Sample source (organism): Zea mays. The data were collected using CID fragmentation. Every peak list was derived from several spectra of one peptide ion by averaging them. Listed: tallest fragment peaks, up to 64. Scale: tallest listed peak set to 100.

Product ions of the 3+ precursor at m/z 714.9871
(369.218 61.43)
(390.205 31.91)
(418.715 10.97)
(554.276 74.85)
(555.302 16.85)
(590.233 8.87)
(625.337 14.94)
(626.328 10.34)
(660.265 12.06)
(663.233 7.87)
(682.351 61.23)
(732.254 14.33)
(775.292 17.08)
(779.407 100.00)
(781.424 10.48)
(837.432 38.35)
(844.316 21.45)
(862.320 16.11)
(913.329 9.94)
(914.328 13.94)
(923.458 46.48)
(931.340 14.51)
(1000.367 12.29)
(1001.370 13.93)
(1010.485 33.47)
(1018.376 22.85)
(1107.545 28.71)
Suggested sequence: AQAAC[Carbamidomethyl]SADSSSPSSGPGAGQPPR
How sure: confident
PTMs: carbamidomethylation on C5
Monoisotopic mass: 2141.9396 Da
Bond coverage: 11 of 22
Stretches of unproven order: A1-A7, A18-Q20, P21-R23
Marked peaks: 369.218 y3, 390.205 y8^2, 418.715 y9^2, 554.276 y12^2, 625.337 y6, 660.265 b7, 682.351 y7, 775.292 b8, 779.407 y8, 844.316 b9-H2O, 862.320 b9, 923.458 y10, 931.340 b10-H2O, 1010.485 y11, 1018.376 b11-H2O, 1107.545 y12